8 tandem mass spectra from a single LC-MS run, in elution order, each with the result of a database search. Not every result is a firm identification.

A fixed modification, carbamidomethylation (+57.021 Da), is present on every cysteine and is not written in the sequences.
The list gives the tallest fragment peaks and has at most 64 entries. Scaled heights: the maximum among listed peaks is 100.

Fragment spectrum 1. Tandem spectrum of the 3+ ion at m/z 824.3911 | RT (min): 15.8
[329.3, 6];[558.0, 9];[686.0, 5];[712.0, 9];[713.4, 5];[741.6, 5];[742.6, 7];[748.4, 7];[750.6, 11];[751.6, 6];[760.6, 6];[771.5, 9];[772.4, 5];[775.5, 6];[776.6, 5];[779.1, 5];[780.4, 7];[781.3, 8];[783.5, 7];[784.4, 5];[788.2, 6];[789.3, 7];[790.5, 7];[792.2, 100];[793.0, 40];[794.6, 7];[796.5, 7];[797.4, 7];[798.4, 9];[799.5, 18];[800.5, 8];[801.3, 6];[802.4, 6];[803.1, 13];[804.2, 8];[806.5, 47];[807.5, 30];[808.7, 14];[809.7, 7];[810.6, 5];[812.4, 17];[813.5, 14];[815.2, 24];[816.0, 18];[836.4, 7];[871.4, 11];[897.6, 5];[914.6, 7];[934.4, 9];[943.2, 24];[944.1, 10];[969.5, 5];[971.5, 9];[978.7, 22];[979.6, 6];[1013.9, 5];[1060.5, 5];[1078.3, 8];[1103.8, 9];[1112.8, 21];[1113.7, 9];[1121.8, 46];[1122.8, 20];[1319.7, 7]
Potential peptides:
  EVTNAAGSPEQKGTEGDPKEESPL selected as M+1 (confidence 90%)
Share of listed intensity explained: 22%
Interpreted peaks: 686.0 is b14(2+), 750.6 is b15(2+), 779.1 is b16(2+), 781.3 is y23(3+) or y7-18, 799.5 is y7, 800.5 is y7 M+1, 836.4 is b17(2+), 871.4 is y16(2+), 943.2 is y18(2+), 971.5 is y9, 978.7 is y19(2+), 1121.8 is y22(2+) or b22(2+)

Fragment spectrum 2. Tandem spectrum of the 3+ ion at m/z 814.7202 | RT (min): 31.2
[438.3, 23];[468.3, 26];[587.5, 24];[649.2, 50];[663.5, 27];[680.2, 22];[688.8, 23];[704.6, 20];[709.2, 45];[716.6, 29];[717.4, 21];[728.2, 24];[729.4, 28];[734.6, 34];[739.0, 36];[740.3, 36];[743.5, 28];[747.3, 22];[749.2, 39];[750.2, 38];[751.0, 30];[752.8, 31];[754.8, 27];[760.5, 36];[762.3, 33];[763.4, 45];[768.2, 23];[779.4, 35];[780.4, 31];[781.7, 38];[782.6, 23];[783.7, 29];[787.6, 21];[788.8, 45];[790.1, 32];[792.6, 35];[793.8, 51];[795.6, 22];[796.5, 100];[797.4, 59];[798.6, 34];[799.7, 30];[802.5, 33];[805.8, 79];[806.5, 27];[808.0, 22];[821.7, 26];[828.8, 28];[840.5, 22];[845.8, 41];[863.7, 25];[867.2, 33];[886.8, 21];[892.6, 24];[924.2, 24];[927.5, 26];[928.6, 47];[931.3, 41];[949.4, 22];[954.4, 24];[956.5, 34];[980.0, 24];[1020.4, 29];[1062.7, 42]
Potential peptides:
  EFRFEPSSQM(ox)IEVEEGQNLR selected as M+1 (confidence 90%)
  EFRFEP(ox)SSQMIEVEEGQNLR selected as M+1 (confidence 10%)
Localization is not certain.
Share of listed intensity explained: 13%
Interpreted peaks (top candidate): 587.5 is y5, 709.2 is b5, 749.2 is b12(2+), 863.7 is b14(2+), 867.2 is y15(2+), 931.3 is y16(2+), 956.5 is b16(2+), 1020.4 is b17(2+)

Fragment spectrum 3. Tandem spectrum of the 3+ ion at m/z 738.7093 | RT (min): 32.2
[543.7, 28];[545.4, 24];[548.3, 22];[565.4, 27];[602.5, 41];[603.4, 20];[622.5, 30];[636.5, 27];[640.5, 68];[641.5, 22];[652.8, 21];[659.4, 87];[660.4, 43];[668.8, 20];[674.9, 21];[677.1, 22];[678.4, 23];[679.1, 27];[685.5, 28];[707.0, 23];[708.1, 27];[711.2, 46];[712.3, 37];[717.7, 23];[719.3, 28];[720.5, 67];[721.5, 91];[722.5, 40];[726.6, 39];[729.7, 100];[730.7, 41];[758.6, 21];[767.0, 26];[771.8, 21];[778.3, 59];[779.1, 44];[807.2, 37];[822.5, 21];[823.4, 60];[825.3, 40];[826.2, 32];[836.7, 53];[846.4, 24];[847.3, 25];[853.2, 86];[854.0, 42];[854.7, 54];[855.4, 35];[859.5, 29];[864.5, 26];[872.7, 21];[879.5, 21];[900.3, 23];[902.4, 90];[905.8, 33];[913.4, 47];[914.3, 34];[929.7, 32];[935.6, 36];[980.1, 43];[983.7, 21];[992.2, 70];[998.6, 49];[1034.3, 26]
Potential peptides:
  AAITNAWGKVN(deam)VEEAGGEALGR (confidence 80%)
  AAITN(deam)AWGKVNVEEAGGEALGR (confidence 10%)
Localization is not certain.
Interpreted peaks (top candidate): 545.4 is y5, 602.5 is y6, 603.4 is y6 M+1, 659.4 is y7, 660.4 is y7 M+1, 678.4 is b13(2+), 807.2 is b16(2+), 859.5 is y9, 872.7 is y17(2+), 900.3 is b18(2+), 929.7 is y18(2+), 935.6 is b19(2+), 980.1 is y19(2+), 992.2 is b20(2+)

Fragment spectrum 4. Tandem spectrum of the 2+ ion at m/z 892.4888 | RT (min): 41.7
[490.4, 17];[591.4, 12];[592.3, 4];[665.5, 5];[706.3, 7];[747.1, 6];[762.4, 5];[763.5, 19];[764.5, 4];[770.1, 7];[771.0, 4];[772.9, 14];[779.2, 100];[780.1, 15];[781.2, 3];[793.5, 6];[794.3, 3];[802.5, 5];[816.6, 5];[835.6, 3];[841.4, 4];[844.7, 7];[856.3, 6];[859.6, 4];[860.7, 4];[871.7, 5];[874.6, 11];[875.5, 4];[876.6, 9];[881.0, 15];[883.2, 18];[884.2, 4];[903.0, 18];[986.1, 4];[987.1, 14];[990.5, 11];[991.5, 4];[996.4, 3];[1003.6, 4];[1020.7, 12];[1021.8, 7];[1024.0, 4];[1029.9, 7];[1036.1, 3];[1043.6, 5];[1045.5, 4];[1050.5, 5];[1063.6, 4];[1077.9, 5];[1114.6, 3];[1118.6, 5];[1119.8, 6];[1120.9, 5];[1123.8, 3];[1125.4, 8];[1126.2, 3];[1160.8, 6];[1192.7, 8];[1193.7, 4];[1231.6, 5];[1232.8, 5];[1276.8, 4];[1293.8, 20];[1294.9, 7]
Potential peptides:
  ILPDILQNIGDTPM(ox)VK selected as M+1 (confidence 85%)
  ILPDILQNIGDTP(ox)MVK selected as M+1 (confidence 15%)
Localization is not certain.
Share of listed intensity explained: 53%
Interpreted peaks (top candidate): 490.4 is y4, 591.4 is y5, 592.3 is y5 M+1, 665.5 is b6, 763.5 is y7, 764.5 is y7 M+1, 779.2 is y14(2+), 793.5 is b7, 794.3 is b7 M+1, 876.6 is y8, 883.2 is precursor-18(2+), 990.5 is y9, 991.5 is y9 M+1, 1003.6 is b9-17, 1020.7 is b9, 1021.8 is b9 M+1, 1118.6 is y10, 1192.7 is b11, 1193.7 is b11 M+1, 1231.6 is y11, 1276.8 is b12-17, 1293.8 is b12, 1294.9 is b12 M+1

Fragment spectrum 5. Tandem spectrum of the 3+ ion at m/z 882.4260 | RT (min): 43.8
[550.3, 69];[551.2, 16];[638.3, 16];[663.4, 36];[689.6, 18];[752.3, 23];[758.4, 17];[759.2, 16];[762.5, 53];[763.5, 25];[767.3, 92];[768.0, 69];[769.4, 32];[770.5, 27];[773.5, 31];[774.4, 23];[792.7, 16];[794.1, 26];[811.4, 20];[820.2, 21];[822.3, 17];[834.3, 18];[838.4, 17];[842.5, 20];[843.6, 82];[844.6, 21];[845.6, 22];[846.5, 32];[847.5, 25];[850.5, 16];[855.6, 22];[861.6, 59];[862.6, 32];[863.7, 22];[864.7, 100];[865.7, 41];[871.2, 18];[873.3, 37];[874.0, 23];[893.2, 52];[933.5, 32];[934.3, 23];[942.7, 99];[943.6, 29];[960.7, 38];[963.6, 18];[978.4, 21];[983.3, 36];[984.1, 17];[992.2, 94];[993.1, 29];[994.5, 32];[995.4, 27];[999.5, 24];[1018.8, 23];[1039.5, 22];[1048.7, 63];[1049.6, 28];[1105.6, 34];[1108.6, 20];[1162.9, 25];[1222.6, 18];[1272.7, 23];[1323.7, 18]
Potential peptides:
  VYSHDGTDSPPDADEVVVVLNNFR (confidence 90%)
Share of listed intensity explained: 41%
Interpreted peaks: 550.3 is y4, 551.2 is y4 M+1, 663.4 is y5, 762.5 is y6, 763.5 is y6 M+1, 794.1 is y14(2+) or b15(2+), 842.5 is y15(2+), 843.6 is b16(2+) or y7-18, 861.6 is y7, 862.6 is y7 M+1, 893.2 is b17(2+), 942.7 is b18(2+), 960.7 is y8, 992.2 is b19(2+), 994.5 is y18(2+), 1039.5 is b20-18(2+), 1048.7 is b20(2+), 1105.6 is b21(2+), 1162.9 is b22(2+)

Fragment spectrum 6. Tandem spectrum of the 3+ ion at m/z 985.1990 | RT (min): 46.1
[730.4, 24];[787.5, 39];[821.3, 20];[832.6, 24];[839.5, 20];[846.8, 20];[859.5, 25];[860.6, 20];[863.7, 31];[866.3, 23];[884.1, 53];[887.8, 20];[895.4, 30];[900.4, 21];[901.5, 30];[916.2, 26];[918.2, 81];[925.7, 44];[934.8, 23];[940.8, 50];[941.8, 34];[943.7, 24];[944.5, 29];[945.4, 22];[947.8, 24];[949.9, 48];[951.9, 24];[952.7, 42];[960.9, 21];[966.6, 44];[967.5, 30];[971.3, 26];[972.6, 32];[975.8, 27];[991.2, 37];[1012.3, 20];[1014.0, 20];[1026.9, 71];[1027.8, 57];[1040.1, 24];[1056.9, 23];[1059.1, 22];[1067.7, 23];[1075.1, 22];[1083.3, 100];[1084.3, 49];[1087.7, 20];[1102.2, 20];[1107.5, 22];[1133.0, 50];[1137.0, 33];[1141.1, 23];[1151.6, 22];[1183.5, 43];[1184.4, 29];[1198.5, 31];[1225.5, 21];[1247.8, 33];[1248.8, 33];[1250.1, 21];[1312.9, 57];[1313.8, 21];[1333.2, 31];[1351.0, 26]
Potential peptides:
  LSKEETVLATIQALQTASHLSQQADLR selected as M+2 (confidence 95%)
Share of listed intensity explained: 34%
Interpreted peaks: 730.4 is y6, 787.5 is b7, 884.1 is y16(2+), 900.4 is b8, 918.2 is y25(3+), 940.8 is y17(2+), 971.3 is b9, 991.2 is y18(2+), 1026.9 is y19(2+), 1067.7 is y9, 1083.3 is y20(2+), 1133.0 is y21(2+), 1183.5 is y22(2+), 1225.5 is y11, 1247.8 is y23(2+), 1333.2 is b25(2+)

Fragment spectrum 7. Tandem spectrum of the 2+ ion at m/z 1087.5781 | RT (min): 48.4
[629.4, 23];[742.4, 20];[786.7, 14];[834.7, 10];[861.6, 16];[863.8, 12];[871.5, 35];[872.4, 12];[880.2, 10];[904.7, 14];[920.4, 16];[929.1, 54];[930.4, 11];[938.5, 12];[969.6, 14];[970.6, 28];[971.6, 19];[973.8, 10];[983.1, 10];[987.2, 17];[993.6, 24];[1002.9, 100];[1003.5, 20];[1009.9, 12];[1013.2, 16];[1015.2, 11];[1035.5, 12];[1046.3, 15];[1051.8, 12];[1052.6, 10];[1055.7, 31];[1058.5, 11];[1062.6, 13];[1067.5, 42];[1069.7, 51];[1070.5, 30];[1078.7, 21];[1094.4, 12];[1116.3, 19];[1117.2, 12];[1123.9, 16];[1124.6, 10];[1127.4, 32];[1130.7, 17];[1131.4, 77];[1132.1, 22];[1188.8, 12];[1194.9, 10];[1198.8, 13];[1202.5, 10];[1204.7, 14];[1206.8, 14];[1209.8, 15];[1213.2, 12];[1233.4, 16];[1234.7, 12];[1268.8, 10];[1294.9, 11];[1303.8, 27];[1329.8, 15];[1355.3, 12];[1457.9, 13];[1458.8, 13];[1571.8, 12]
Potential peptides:
  AVFN(deam)GLNQM(ox)IVVELGTNPLK (confidence 90%)
Share of listed intensity explained: 38%
Interpreted peaks: 629.4 is y6, 742.4 is y7, 786.7 is y14(2+), 871.5 is y8, 872.4 is y8 M+1, 929.1 is y17(2+), 970.6 is y9, 971.6 is y9 M+1, 1002.9 is y18(2+), 1069.7 is y10, 1078.7 is precursor-18(2+), 1204.7 is b11, 1303.8 is b12, 1329.8 is y12, 1457.9 is y13, 1458.8 is y13 M+1, 1571.8 is y14

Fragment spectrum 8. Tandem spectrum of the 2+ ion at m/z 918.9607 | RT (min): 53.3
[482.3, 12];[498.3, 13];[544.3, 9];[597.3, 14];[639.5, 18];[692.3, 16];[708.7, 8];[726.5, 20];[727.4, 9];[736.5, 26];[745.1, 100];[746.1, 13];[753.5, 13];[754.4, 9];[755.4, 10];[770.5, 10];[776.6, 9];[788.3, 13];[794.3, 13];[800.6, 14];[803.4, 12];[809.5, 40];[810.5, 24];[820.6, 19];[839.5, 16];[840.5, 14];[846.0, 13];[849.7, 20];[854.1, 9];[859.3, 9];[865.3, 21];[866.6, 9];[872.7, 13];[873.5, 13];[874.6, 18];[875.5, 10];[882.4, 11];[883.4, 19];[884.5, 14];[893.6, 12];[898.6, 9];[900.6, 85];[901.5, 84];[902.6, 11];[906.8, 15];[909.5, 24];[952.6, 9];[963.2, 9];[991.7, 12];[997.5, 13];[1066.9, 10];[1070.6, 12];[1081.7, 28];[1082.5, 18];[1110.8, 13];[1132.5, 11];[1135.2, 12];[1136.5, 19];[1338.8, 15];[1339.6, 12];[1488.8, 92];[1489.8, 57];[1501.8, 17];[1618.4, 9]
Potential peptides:
  AFEPYFEILEVYSTK selected as M+1 (confidence 99%)
Share of listed intensity explained: 41%
Interpreted peaks: 498.3 is y4, 597.3 is y5, 726.5 is y6, 745.1 is y12(2+), 755.4 is b6, 809.5 is y13(2+), 839.5 is y7, 909.5 is precursor-18(2+), 952.6 is y8, 997.5 is b8, 1081.7 is y9, 1082.5 is y9 M+1, 1110.8 is b9, 1338.8 is b11, 1339.6 is b11 M+1, 1488.8 is y12, 1489.8 is y12 M+1, 1501.8 is b12

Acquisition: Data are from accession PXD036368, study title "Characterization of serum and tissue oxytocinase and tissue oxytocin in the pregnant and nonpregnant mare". organism=Equus caballus. The protease used was trypsin. Instrument used: Orbitrap Fusion. Fragment m/z values are accurate only to about 0.5.